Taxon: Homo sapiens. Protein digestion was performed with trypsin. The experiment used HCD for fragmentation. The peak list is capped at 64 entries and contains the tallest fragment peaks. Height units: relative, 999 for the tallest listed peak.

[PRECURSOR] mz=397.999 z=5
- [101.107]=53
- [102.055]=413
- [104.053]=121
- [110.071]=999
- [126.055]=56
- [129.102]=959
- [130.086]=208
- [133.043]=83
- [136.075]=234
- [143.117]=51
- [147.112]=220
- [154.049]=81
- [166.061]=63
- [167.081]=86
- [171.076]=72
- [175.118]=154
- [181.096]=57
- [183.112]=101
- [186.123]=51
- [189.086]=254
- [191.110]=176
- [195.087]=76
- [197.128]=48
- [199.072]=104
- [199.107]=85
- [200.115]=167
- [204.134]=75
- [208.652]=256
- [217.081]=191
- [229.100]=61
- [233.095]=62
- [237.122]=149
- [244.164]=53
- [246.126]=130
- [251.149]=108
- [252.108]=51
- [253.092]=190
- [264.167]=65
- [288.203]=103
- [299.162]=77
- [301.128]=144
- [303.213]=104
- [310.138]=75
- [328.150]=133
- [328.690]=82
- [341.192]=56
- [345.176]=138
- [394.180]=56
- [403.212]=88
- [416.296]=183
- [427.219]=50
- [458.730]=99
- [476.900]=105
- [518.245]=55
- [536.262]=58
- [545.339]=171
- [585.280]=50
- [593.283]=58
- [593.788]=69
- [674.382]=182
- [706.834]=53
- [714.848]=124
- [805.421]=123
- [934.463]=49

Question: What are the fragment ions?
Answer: y1 = 147.112, y2 = 303.213, y3 = 416.296, y3++ = 208.652, y4 = 545.339, y5 = 674.382, y6 = 805.421, y6++ = 403.212, y7 = 934.463, y8++ = 536.262, y9++ = 593.283, y11++ = 714.848, y11+++ = 476.900, b3 = 345.176, y1-H2O = 129.102, y1-NH3 = 130.086, y4-H2O++ = 264.167, y5-H2O++ = 328.690, y7-H2O++ = 458.730, b2-NH3 = 199.107, b3-NH3 = 328.150, b4-NH3 = 427.219, b9-NH3++ = 518.245, a1 = 101.107, int SE-CO = 189.086, int SE-H2O = 199.072, int SE = 217.081, int NH = 252.108, imm E = 102.055, imm M = 104.053, imm H = 110.071, y9++ isotope = 593.788

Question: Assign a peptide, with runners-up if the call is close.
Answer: KSEVNDKNHEMEEIRK
Certainty: confident, 99%

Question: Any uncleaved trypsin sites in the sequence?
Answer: 3, located after K1, K7 and R15.

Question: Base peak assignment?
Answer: That's imm H at m/z 110.071, in other words the immonium ion of histidine.